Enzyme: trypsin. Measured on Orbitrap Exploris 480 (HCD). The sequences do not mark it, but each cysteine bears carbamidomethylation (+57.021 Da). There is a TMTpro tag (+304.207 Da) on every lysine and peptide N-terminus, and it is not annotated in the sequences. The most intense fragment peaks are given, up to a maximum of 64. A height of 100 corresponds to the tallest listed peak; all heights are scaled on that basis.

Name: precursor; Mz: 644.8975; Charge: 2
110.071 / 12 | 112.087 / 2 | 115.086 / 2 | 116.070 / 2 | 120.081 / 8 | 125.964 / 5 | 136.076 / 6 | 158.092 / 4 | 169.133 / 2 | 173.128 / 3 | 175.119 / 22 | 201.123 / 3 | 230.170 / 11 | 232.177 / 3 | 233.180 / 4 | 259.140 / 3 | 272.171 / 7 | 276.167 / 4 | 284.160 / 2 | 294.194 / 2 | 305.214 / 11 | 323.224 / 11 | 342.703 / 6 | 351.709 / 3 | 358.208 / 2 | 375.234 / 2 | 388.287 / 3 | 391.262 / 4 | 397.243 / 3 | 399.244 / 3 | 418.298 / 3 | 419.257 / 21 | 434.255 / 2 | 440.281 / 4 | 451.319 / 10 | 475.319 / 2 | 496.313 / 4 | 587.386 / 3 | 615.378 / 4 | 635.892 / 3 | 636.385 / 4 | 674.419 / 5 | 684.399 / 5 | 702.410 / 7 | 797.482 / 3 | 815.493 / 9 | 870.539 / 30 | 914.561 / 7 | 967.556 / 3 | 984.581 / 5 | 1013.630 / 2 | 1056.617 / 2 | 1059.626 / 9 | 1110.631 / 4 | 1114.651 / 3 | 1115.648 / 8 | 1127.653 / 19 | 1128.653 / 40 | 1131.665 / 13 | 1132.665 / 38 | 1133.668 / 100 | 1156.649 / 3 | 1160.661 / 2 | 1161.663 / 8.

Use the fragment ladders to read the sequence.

Precursor (2+) at m/z 644.8975: neutral mass 1287.780 Da.

y series from the C-terminal end, starting value H2O + H+ (19.018):
y1 175.119: +156.101 = R
y2 276.167: +101.048 = T
y3 375.234: +99.067 = V
y5 587.386: +212.152 = a gap, perhaps L/I + V
y6 674.419: +87.033 = S
y8 870.539: +196.120 = a gap, perhaps P + V
Mass difference, last y ion to MH+: 418.25 = N with the terminal +304.21

b series | from N-terminus | start H+ (1.007):
b1 419.257: +418.250 = N with the terminal +304.21
b3 615.378: +196.121 = a gap, perhaps P + V
b4 702.410: +87.032 = S
b5 815.493: +113.083 = L/I
b6 914.561: +99.068 = V
b7 1013.630: +99.069 = V
The whole peptide (MH+ - H2O) lies 257.15 above the last b ion, matching a gap, perhaps R + T

Sequence with mass gaps: N[gap 196.121]SLVVTR. Each L may be isoleucine.

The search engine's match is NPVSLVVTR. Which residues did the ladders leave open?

196.121 Da is PV, whose residues add up to 196.121.
Whole peptide: calculated 1287.784 Da, measured 1287.780.

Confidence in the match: high, 99%
Ions assigned: immonium R-NH3 112.087, y1-NH3 158.092, y1 175.119, y2-NH3 259.140, y2 276.167, internal PVS 284.160, y5++ 294.194, cleaved tag 305.214, y3-NH3 358.208, y3 375.234, a1 391.262, internal PVSL 397.243, b1 419.257, internal PVSLV 496.313, y5 587.386, b3 615.378, prec-H2O++ 635.892, prec-NH3++ 636.385, y6 674.419, b4-H2O 684.399, b4 702.410, b5-H2O 797.482, b5 815.493, y8 870.539, b6 914.561, b7 1013.630